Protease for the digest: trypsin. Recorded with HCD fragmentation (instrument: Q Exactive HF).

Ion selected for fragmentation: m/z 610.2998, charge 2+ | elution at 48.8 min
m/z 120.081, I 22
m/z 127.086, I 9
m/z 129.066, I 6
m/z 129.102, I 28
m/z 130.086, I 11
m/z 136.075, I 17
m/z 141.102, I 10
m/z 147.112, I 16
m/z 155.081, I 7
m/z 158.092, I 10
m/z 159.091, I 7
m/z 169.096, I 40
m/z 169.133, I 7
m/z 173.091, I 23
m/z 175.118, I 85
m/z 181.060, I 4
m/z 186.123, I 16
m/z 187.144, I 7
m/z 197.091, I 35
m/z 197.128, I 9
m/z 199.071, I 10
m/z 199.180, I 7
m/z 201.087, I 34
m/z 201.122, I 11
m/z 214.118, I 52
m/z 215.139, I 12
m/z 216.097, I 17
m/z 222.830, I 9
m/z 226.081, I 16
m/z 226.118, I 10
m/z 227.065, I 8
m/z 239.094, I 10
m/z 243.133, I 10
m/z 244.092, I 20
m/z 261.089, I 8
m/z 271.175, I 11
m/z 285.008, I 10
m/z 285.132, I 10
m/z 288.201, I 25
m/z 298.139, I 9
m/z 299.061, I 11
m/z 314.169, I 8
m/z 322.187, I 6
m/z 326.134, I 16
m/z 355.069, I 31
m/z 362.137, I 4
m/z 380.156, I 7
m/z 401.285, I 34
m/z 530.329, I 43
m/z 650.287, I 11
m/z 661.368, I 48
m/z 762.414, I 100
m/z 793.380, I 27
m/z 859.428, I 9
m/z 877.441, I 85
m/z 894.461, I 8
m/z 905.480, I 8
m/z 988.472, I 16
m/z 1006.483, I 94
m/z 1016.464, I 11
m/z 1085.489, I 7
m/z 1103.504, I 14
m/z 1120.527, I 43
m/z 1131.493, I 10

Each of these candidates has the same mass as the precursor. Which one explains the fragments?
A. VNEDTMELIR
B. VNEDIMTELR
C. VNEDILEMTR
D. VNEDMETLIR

A = VNEDTMELIR. b and y ion matches: 10 for A, 7 for B, 6 for C and 8 for D.

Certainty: 99%
What each peak is: 175.118 [y1] | 288.201 [y2] | 401.285 [y3] | 530.329 [y4] | 661.368 [y5] | 762.414 [y6] | 877.441 [y7] | 1006.483 [y8] | 1120.527 [y9] | 214.118 [b2] | 158.092 [y1-17] | 271.175 [y2-17] | 859.428 [y7-18] | 988.472 [y8-18] | 1103.504 [y9-17] | 197.091 [b2-17] | 326.134 [b3-17] | 186.123 [a2] | 215.139 [internal EL-28] | 216.097 [internal NE-28] | 226.081 [internal NE-18] | 243.133 [internal EL] | 244.092 [internal NE] | 261.089 [internal ME] | 362.137 [internal TME]